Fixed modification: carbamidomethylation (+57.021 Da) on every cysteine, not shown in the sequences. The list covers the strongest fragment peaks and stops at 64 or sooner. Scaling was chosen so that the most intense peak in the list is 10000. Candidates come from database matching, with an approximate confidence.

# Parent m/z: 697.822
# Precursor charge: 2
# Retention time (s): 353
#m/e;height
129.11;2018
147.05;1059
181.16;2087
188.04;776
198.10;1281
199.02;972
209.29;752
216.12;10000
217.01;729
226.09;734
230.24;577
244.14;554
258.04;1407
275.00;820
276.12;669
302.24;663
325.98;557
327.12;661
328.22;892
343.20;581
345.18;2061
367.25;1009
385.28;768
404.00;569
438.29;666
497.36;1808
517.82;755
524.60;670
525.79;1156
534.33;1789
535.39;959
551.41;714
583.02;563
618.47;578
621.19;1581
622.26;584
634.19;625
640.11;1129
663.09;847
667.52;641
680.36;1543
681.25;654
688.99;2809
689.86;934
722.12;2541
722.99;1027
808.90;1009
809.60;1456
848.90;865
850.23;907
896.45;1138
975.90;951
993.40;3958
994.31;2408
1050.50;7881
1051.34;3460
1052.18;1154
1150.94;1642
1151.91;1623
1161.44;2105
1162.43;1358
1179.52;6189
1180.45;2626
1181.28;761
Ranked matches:
  SQEGPSSTSGTTQK	99%
Formula: C54H91N17O26
Explained intensity: 59%
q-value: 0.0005
From protein: Rho GTPase-activating protein 31 (ARHGAP31, Q2M1Z3)
Position in protein: 1232-1245
Peak annotations: y1-H2O at 129.11, y1 at 147.05, a2 at 188.04, b2-H2O at 198.10, b2 at 216.12, y2-NH3 at 258.04, b3-H2O at 327.12, b3-NH3 at 328.22, b3 at 345.18, y10++ at 497.36, y11++ at 525.79, y5 at 534.33, y6 at 621.19, y6 isotope at 622.26, precursor-H2O++ at 688.99, y9 at 896.45, y10 at 993.40, y10 isotope at 994.31, y11 at 1050.50, y11 isotope at 1051.34, y12 at 1179.52, y12 isotope at 1180.45

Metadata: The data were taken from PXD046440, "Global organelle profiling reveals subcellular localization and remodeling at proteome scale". Species in the dataset: Homo sapiens and Human coronavirus OC43. Conditions of this sample: strain: HEK293; material: cells. Cleavage enzyme: trypsin. The measurements used Orbitrap Fusion Lumos as the mass spectrometer and HCD for fragmentation. Expect fragment mass errors of up to 0.5 m/z.